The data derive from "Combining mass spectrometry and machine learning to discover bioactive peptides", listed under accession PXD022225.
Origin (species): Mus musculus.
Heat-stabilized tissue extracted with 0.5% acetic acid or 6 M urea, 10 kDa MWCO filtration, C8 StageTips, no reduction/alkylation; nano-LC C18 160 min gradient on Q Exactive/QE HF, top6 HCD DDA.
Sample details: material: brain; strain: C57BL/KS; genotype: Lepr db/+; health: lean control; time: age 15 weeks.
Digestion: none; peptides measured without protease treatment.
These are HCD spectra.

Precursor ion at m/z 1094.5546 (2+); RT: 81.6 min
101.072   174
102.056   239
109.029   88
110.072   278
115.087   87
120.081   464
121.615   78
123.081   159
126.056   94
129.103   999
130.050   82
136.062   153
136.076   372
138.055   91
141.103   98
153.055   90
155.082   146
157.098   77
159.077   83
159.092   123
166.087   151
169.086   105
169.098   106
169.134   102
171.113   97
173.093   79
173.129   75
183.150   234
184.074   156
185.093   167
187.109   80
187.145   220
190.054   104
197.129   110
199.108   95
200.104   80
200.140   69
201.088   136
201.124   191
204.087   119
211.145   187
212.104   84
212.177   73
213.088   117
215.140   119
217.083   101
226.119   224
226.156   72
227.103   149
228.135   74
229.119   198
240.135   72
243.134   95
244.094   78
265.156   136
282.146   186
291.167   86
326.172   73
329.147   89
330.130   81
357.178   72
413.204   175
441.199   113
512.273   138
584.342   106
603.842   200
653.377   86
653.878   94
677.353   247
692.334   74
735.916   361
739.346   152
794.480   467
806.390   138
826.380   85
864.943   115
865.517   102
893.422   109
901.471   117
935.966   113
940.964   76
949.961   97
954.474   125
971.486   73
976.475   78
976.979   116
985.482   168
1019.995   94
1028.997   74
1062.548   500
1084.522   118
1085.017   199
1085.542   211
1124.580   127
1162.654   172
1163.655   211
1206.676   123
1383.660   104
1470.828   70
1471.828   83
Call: PPSPAM[+15.9949]AASKGLGSDLDSSLASL (99%)
Modifications: oxidation on M6
Theoretical neutral mass: 2187.0729 Da
Mass error: +9.9 ppm
Matched intensity: 18%
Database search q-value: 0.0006
From protein: Clathrin coat assembly protein AP180 (Snap91, Q61548)
Protein positions: 740-762
Organism: Mus musculus
Measured neutral mass: 2187.095 Da
Order taken from the database: P1-S3, P4-A8, G11-L12, G13-D15, L16-D17
Fragment matches: y2-H2O 201.124 | b3 282.146 | b8 739.346 | b17^2 806.390 | b9 826.380 | b19^2 893.422 | b20-H2O^2 940.964 | b20^2 949.961 | b10 954.474 | b21-H2O^2 976.475 | b21-H2O^2 isotope 976.979 | b21^2 985.482 | b22-H2O^2 1019.995 | b22^2 1028.997 | precursor-CH4SO^2 1062.548 | precursor-H2O^2 1085.542 | b12 1124.580 | b15 1383.660